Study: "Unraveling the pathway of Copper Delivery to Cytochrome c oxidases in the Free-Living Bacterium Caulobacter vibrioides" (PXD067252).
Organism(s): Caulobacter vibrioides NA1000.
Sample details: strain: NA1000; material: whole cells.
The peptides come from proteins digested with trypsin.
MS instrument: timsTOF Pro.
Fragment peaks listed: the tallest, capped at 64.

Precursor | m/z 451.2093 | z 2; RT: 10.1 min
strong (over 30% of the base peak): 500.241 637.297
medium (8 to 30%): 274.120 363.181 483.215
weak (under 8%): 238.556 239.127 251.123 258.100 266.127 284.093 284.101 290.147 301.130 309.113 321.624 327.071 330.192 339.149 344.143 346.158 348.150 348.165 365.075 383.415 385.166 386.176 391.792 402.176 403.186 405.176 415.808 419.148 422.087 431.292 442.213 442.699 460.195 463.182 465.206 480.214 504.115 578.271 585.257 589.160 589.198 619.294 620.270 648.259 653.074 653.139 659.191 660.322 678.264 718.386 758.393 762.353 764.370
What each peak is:
internal-YH	301.130
y3-NH3	346.158
y3	363.181
b3	402.176
prec-NH3²⁺	442.699
y4-NH3	483.215
y4	500.241
y5-NH3	620.270
y5	637.297
Candidate sequences: {"TYHHMGR": "fairly high, 85%"}
PTMs: none | Formula: C38H56N14O10S | Theoretical neutral mass: 900.4025 Da | Precursor mass error: +1.8 ppm | Explained intensity: 50% | Cleavages seen: 3 of 6 | Order not shown by the fragments: T1-Y2, M5-R7